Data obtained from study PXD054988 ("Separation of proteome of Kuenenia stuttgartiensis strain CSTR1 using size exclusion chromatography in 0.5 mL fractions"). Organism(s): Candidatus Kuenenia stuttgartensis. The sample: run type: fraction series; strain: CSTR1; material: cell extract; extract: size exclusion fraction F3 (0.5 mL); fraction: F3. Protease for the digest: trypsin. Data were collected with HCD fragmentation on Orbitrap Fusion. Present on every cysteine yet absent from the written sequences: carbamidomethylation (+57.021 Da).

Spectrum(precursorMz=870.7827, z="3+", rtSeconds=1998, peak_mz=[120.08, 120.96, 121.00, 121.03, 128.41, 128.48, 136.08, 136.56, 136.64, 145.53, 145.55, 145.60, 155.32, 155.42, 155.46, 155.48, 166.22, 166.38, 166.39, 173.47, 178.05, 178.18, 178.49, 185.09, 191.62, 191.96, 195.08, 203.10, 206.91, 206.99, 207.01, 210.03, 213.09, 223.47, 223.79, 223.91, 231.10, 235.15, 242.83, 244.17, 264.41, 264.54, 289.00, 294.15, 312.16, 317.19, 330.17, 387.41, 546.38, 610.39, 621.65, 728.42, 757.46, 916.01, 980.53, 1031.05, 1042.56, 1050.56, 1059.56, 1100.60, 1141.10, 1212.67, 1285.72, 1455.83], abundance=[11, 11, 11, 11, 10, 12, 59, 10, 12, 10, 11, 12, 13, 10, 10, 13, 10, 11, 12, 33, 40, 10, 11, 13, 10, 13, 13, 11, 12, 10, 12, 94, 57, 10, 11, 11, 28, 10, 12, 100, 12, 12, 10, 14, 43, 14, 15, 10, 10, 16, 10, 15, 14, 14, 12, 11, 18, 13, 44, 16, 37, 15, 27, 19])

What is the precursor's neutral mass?
2609.326 Da, i.e. (m/z − 1.00728) × 3.

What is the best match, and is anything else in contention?
ETVYGTEDFIGIGKLDDFPVGIPK
Estimated probability: 0.99

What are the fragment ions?
120.08 (imm F); 136.08 (imm Y); 203.10 (a2); 213.09 (b2-H2O); 231.10 (b2); 244.17 (y2); 312.16 (b3-H2O); 330.17 (b3); 610.39 (y6); 728.42 (y14^2+); 757.46 (y7); 916.01 (y17^2+); 980.53 (y18^2+); 1031.05 (y19^2+); 1050.56 (y20-H2O^2+); 1059.56 (y20^2+); 1100.60 (y10); 1141.10 (y21^2+); 1285.72 (y12); 1455.83 (y14)

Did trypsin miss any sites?
Cleavage did not occur after K14; the total is 1.

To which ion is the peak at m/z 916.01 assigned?
Ion y17^2+ is the peak at m/z 916.01: the last 17 residues (DFIGIGKLDDFPVGIPK), charge 2+.

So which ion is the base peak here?
The peak at m/z 244.17 is y2: the last 2 residues (PK), charge 1+.